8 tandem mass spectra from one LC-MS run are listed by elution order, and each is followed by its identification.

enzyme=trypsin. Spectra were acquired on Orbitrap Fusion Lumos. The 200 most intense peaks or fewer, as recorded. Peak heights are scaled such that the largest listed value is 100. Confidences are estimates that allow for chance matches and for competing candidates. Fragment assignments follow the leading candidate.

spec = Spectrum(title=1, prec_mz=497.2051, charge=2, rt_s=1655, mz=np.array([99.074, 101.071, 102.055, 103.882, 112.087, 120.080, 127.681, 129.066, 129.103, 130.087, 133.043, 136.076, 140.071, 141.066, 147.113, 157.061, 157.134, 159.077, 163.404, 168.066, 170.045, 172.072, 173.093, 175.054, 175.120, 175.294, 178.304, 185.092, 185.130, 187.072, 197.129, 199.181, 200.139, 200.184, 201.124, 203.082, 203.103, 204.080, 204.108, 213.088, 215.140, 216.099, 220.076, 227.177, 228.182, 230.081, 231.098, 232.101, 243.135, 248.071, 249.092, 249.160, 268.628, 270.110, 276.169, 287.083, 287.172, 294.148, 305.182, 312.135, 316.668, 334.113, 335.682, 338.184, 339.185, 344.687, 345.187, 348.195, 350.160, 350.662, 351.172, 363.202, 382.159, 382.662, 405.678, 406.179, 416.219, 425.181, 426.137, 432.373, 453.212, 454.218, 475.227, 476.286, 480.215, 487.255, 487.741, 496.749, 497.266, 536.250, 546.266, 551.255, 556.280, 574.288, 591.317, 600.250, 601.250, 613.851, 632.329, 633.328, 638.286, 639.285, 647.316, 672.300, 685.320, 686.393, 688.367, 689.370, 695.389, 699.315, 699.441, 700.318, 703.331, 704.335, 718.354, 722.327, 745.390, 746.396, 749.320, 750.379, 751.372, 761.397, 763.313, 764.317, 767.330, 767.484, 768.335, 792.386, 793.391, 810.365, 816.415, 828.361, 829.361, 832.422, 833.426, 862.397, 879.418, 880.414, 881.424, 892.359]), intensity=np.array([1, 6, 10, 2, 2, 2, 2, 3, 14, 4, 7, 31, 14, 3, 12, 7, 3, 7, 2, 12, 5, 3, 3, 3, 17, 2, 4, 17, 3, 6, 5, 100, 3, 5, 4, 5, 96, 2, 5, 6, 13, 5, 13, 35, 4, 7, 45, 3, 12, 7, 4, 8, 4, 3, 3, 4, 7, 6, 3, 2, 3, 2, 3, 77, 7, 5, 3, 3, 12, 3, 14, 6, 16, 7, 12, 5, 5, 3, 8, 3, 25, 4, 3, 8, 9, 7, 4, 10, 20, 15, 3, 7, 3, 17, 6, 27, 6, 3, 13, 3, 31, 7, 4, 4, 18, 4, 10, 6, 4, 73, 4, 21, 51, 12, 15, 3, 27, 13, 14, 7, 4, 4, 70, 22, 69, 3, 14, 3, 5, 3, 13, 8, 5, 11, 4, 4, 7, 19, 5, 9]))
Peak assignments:
175.120  y1
338.184  y2
453.212  y3
600.250  y4
763.313  y5
382.159  y5++
892.359  y6
231.098  b2
536.250  y4-CH4SO
699.315  y5-CH4SO
350.160  y5-CH4SO++
828.361  y6-CH4SO
213.088  b2-H2O
203.103  a2
426.137  YM[Oxidation]D internal
102.055  E immonium
112.087  R-NH3 immonium
136.076  Y immonium
204.108  a2 iso1
232.101  b2 iso1
339.185  y2 iso1
350.662  y5-CH4SO++ iso1
382.662  y5++ iso1
454.218  y3 iso1
601.250  y4 iso1
700.318  y5-CH4SO iso1
764.317  y5 iso1
829.361  y6-CH4SO iso1
Putative peptide: TEYM[Oxidation]DYR 99%
Calculated mass: 992.3909 Da
Explained intensity: 39%

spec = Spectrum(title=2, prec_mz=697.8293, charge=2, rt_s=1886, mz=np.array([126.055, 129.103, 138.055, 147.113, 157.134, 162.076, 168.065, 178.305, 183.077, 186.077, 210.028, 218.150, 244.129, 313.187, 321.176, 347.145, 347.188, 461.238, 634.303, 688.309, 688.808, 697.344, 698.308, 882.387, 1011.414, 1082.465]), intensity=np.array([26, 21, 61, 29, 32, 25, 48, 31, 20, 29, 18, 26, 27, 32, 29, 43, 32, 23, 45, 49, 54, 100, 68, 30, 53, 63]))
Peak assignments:
147.113  y1
218.150  y2
347.188  y3
461.238  y4
882.387  y7
1011.414  y8
1082.465  y9
313.187  b3
129.103  y1-H2O
157.134  a2
688.808  precursor-H2O++
Putative peptide: LAQAEEEYNEAK 99%
Calculated mass: 1393.6361 Da
Explained intensity: 39%

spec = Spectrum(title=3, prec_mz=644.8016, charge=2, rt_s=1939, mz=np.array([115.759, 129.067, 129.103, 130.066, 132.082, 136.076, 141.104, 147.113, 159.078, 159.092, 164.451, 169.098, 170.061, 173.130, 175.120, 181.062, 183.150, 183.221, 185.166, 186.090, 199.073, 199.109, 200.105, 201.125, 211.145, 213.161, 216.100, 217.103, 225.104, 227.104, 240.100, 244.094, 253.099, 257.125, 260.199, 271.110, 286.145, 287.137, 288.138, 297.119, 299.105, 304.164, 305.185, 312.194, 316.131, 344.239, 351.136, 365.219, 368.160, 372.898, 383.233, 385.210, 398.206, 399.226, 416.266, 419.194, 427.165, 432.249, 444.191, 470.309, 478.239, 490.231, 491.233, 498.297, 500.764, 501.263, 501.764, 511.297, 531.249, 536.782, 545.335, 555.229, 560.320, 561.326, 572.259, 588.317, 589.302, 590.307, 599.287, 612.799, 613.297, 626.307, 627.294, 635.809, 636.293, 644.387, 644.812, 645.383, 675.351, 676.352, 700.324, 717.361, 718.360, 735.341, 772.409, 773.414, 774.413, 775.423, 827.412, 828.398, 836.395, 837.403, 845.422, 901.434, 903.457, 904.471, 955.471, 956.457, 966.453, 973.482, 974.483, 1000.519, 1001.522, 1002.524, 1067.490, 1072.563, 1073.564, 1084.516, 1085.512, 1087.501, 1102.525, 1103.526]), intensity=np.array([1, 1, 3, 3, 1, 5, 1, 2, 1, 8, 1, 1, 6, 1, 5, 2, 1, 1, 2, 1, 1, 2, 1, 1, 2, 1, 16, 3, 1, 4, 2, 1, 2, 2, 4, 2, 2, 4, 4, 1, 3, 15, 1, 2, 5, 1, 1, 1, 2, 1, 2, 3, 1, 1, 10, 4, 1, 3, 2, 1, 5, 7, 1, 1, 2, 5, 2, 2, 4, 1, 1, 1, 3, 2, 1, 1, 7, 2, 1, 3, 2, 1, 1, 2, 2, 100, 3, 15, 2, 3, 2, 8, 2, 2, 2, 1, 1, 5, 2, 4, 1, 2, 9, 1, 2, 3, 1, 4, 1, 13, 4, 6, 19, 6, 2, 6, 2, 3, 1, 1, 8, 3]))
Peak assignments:
175.120  y1
304.164  y2
419.194  y3
490.231  y4
589.302  y5
717.361  y6
845.422  y7
973.482  y8
1102.525  y9
316.131  b2
444.191  b3
572.259  b4
287.137  y2-NH3
286.145  y5-H2O++
827.412  y7-H2O
828.398  y7-NH3
955.471  y8-H2O
956.457  y8-NH3
478.239  y8-H2O++
1084.516  y9-H2O
427.165  b3-NH3
555.229  b4-NH3
635.809  precursor-H2O++
636.293  precursor-NH3++
644.812  precursor++
159.092  W immonium
491.233  y4 iso1
590.307  y5 iso1
718.360  y6 iso1
974.483  y8 iso1
1085.512  y9-H2O iso1
1103.526  y9 iso1
Putative peptide: WEQQQVADER 99%
Calculated mass: 1287.5844 Da
Explained intensity: 29%

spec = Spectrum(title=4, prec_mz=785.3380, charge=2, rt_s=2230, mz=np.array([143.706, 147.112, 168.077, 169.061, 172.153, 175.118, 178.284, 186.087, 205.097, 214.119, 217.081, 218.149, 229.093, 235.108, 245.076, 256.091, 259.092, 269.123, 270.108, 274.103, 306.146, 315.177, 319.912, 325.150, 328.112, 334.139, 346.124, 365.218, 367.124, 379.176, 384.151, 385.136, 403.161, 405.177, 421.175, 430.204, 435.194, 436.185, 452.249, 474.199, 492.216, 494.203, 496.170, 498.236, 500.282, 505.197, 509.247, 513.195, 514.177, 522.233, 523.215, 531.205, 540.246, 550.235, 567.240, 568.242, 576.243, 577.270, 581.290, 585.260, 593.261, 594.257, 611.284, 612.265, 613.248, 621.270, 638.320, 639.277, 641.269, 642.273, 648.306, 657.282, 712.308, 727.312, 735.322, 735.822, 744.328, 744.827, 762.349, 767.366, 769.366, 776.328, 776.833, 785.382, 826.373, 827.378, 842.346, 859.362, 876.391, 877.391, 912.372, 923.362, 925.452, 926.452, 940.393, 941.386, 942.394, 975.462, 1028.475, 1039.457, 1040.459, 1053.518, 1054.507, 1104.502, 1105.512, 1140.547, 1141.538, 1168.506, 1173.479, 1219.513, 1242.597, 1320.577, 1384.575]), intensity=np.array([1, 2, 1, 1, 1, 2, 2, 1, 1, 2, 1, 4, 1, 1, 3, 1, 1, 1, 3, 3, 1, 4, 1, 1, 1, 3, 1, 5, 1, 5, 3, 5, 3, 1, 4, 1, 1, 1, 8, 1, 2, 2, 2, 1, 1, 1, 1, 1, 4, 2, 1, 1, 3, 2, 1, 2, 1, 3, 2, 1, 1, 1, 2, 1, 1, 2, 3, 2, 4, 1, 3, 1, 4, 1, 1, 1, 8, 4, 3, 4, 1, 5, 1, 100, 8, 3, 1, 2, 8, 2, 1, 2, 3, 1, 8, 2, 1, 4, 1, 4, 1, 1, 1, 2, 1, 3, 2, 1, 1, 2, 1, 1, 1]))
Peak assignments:
175.118  y1
379.176  y3
494.203  y4
641.269  y5
712.308  y6
940.393  y8
1039.457  y9
531.205  b5
315.177  y3-CH4SO
430.204  y4-CH4SO
577.270  y5-CH4SO
648.306  y6-CH4SO
762.349  y7-CH4SO
876.391  y8-CH4SO
923.362  y8-NH3
975.462  y9-CH4SO
513.195  b5-H2O
514.177  b5-NH3
612.265  b6-H2O
613.248  b6-NH3
912.372  b9-NH3
1173.479  b11-H2O
776.328  precursor-H2O++
334.139  AFD internal
642.273  y5 iso1
776.833  precursor-H2O++ iso1
877.391  y8-CH4SO iso1
1040.459  y9 iso1
Putative peptide: QATDDVNNAFDGM[Oxidation]R 99%
Calculated mass: 1568.6525 Da
Explained intensity: 24%

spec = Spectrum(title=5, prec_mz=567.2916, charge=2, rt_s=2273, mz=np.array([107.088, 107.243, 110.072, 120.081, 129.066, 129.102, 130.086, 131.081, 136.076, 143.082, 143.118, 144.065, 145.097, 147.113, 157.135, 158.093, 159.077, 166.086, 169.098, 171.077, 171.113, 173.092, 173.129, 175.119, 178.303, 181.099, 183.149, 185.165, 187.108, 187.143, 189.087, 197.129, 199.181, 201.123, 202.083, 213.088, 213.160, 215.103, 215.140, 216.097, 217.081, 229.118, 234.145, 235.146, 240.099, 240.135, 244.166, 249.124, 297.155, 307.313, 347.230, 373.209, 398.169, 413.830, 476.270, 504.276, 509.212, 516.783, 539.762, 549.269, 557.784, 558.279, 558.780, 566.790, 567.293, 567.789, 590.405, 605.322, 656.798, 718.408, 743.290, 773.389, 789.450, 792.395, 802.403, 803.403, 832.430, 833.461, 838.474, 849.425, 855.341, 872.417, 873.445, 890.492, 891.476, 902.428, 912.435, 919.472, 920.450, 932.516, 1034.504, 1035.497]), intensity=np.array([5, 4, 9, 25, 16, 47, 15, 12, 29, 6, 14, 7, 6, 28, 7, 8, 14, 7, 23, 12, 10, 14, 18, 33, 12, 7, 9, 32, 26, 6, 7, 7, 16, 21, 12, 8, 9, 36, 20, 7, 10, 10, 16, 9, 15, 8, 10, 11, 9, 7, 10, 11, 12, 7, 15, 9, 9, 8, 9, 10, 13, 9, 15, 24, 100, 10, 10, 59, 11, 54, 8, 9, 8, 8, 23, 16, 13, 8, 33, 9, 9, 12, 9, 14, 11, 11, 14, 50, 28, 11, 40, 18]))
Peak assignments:
147.113  y1
234.145  y2
347.230  y3
476.270  y4
605.322  y5
718.408  y6
832.430  y7
919.472  y8
1034.504  y9
215.103  b2
129.102  y1-H2O
130.086  y1-NH3
398.169  b4-H2O
187.108  a2
558.780  precursor-NH3++
567.293  precursor++
Putative peptide: VDSNIEELSK 99%
Calculated mass: 1132.5612 Da
Explained intensity: 36%

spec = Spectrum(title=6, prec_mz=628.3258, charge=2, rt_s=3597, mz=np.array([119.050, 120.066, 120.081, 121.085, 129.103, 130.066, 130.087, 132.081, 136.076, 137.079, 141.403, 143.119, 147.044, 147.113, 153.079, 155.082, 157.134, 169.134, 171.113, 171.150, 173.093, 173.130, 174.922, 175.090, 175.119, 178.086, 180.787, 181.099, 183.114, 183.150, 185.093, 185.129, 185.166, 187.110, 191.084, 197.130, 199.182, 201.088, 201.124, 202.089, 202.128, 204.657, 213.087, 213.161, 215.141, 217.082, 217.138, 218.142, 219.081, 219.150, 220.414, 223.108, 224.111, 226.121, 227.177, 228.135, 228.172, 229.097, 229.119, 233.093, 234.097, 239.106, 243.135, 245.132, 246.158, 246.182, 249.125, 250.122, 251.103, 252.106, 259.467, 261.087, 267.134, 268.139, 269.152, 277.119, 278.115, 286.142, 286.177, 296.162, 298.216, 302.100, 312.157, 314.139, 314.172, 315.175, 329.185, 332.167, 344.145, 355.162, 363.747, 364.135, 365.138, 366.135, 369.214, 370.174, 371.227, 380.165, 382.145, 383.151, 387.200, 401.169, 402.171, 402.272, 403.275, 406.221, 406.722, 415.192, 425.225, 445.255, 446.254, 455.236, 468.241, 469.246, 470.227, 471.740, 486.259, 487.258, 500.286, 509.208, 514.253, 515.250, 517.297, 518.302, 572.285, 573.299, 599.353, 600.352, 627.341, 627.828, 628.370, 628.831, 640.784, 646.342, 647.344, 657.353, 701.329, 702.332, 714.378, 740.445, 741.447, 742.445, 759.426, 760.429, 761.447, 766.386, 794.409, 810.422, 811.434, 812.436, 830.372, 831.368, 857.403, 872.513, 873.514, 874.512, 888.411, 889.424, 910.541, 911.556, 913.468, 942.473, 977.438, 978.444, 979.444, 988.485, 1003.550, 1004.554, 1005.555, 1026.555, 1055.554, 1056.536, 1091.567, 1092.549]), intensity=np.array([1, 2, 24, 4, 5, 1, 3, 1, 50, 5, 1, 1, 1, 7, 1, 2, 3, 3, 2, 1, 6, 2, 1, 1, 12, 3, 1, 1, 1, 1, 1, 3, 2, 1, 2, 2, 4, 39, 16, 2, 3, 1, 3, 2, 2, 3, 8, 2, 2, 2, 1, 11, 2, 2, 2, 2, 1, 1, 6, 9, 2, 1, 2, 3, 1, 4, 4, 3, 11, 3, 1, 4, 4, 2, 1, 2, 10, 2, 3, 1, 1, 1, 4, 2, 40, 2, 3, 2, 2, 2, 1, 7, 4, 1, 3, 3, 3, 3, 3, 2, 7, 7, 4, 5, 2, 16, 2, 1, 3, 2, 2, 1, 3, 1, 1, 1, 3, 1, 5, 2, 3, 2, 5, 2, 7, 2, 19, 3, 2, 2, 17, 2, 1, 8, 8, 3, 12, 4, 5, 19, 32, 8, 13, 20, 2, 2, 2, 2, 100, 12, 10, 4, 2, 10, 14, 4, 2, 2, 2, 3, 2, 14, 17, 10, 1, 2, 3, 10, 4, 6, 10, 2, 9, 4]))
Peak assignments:
175.119  y1
387.200  y3
500.286  y4
599.353  y5
714.378  y6
811.434  y7
406.221  y7++
942.473  y8
471.740  y8++
1055.554  y9
201.088  b2
314.172  b3
370.174  y3-NH3
794.409  y7-NH3
296.162  b3-H2O
173.093  a2
286.177  a3
312.157  PDV internal
202.089  b2 iso1
315.175  b3 iso1
406.722  y7++ iso1
600.352  y5 iso1
812.436  y7 iso1
Putative peptide: AELMPDVLPDR 99%
Calculated mass: 1254.6278 Da
Explained intensity: 32%

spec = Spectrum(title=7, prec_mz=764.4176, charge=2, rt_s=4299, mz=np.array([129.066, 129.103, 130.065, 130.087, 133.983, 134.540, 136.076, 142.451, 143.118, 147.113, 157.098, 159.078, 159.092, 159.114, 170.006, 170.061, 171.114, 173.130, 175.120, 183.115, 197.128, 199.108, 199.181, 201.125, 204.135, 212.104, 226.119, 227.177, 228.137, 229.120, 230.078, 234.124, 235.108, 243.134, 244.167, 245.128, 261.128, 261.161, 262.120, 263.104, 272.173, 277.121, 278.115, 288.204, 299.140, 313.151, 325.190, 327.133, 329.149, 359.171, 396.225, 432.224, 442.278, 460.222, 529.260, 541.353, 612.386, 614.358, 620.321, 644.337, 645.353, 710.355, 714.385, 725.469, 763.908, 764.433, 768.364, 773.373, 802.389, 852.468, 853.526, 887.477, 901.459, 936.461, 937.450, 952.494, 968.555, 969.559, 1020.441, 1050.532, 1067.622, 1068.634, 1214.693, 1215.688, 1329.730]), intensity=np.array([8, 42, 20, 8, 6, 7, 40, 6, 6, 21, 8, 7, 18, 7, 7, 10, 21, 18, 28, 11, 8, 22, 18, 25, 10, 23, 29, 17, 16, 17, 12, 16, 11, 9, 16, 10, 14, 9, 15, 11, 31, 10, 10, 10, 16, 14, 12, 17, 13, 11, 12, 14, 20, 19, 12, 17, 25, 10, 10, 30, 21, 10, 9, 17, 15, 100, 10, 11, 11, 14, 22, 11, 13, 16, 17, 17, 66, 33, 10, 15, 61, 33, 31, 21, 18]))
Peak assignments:
175.120  y1
272.173  y2
442.278  y4
541.353  y5
612.386  y6
725.469  y7
1329.730  y12
199.108  b2
313.151  b3
460.222  b4
171.114  a2
432.224  a4
Putative peptide: TPNFVDELAVGIPR 99%
Calculated mass: 1526.8093 Da
Explained intensity: 16%

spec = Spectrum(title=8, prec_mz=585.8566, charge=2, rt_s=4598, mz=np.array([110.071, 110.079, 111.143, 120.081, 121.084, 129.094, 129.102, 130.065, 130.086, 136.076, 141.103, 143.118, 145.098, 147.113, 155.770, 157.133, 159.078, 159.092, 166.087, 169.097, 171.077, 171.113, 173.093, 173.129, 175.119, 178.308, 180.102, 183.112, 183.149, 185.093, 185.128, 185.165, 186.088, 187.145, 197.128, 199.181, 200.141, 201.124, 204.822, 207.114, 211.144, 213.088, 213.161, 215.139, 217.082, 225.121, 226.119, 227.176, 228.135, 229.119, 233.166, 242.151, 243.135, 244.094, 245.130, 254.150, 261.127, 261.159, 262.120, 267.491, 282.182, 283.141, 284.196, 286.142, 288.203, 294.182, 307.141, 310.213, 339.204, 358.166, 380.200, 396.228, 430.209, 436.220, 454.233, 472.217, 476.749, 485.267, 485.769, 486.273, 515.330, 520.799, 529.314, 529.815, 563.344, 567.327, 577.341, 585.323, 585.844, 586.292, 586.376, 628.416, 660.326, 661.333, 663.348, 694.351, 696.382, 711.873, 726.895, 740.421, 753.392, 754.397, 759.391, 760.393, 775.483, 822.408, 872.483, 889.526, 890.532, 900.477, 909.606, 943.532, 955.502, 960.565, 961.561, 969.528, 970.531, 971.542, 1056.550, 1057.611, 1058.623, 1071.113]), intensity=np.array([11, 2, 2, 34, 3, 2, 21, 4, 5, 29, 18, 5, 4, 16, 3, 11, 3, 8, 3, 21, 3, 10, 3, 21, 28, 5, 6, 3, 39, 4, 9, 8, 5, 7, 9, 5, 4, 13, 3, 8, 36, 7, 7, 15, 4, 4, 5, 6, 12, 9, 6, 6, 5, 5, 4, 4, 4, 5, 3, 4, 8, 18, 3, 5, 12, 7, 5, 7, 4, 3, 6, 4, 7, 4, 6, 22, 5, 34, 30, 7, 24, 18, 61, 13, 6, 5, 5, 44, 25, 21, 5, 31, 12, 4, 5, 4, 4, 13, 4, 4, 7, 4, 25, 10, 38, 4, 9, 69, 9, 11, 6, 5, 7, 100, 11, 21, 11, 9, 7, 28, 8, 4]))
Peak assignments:
175.119  y1
288.203  y2
515.330  y4
628.416  y5
775.483  y6
889.526  y7
960.565  y8
1057.611  y9
529.314  y9++
211.144  b2
282.182  b3
396.228  b4
943.532  y8-NH3
520.799  y9-NH3++
753.392  b7-NH3
183.149  a2
577.341  precursor-NH3++
141.103  PA-CO internal
169.097  PA internal
186.088  AN internal
199.181  LL-CO internal
200.141  IN-CO internal
227.176  LL internal
228.135  IN internal
233.166  FI-CO internal
261.159  FI internal
262.120  NF internal
283.141  PAN internal
430.209  PANF internal
120.081  F immonium
121.084  F immonium iso1
529.815  y9++ iso1
754.397  b7-NH3 iso1
890.532  y7 iso1
961.561  y8 iso1
1058.623  y9 iso1
Putative peptide: LPANFINLLR 99%
Calculated mass: 1169.6921 Da
Explained intensity: 48%